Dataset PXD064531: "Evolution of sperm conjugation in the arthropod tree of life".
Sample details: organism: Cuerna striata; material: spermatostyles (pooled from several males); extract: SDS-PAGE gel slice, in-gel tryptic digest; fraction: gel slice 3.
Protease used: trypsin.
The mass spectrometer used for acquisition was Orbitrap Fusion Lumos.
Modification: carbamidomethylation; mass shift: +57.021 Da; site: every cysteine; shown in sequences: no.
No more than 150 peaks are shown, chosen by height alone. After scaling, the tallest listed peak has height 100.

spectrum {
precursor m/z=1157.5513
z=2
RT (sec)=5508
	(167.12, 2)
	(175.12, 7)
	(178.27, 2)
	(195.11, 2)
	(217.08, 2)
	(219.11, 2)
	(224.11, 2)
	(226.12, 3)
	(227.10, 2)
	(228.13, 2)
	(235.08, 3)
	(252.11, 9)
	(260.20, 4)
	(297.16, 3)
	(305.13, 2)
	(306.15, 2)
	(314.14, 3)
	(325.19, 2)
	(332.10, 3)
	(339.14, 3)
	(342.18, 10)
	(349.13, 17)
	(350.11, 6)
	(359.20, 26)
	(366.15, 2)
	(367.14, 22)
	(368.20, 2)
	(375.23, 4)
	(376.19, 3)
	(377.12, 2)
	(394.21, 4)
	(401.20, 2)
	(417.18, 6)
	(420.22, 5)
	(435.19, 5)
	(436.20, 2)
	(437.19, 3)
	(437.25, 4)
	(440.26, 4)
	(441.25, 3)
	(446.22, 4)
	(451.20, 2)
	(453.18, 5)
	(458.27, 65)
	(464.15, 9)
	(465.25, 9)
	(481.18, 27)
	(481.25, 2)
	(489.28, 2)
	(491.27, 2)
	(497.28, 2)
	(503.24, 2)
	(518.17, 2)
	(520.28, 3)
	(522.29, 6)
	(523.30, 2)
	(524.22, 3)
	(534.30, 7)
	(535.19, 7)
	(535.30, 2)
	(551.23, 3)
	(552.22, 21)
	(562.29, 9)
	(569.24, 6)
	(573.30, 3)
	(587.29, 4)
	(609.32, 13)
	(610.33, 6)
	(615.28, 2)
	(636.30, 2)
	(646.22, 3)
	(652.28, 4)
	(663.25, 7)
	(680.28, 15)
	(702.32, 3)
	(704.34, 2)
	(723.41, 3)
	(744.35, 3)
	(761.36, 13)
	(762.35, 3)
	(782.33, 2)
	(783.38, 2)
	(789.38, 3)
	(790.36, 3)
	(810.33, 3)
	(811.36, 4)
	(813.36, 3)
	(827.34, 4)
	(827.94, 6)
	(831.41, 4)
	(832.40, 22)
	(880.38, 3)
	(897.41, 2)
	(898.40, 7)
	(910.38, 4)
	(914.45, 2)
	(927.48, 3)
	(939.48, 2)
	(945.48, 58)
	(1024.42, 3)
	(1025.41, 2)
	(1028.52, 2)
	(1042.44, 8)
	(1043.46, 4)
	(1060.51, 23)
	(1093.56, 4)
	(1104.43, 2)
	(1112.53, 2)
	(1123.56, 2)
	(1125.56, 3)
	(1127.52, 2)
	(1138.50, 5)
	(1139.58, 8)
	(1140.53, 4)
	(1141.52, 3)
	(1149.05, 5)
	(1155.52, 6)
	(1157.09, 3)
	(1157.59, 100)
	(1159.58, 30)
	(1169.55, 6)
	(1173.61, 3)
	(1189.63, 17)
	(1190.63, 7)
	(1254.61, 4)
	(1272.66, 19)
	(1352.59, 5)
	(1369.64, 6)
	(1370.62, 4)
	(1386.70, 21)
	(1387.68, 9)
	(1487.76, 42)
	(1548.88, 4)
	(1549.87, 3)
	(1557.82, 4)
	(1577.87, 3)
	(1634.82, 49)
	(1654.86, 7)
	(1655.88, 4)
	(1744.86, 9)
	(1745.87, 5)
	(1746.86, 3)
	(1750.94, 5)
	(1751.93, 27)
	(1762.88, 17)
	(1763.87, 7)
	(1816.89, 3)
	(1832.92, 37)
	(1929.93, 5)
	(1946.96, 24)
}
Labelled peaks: 175.12: y1 +R, 359.20: y3 +PS, 458.27: y4 +V, 573.30: y5 +D, 704.34: y6 +M, 761.36: y7 +G, 832.40: y8 +A, 945.48: y9 +I, 1060.51: y10 +D, 1159.58: y11 +V, 1272.66: y12 +I, 1386.70: y13 +N, 1487.76: y14 +T, 1634.82: y15 +F, 1762.88: y16 +Q, 367.14: b3 +DNH, 481.18: b4 +N, 552.22: b5 +A, 680.28: b6 +Q, 827.34: b7 +F, 1042.44: b9 +TN, 1155.52: b10 +I, 342.18: y3-NH3, 440.26: y4-H2O, 441.25: y4-NH3, 927.48: y9-H2O, 1744.86: y16-H2O, 1816.89: y17-NH3, 349.13: b3-H2O, 350.11: b3-NH3, 464.15: b4-NH3, 535.19: b5-NH3, 663.25: b6-NH3, 910.38: b8-H2O, 1024.42: b9-H2O, 1025.41: b9-NH3, 1352.59: b12-NH3, 339.14: a3, 453.18: a4, 524.22: a5, 652.28: a6, 1127.52: a10, 224.11: int NH-CO, 228.13: int NI, 252.11: int NH, 314.14: int NAQ, 366.15: int NHN, 437.19: int NHNA, 451.20: int HNAQ, 1745.87: y16-H2O M+1, 1746.86: y16-H2O M+2
Proposed sequence: DNHNAQFTNIVDIAGMDVPSR (confidence 99%)
Molecular formula: C97H152N30O34S; Mass error: +3.1 ppm; Bonds covered: 17 of 20; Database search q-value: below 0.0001; From protein: NADH dehydrogenase [ubiquinone] iron-sulfur protein 3, mitochondrial (g.18776, A0A1B6ERE2); Position in protein: 106-126; Residues whose order the peaks leave open: D1-H3, P19-S20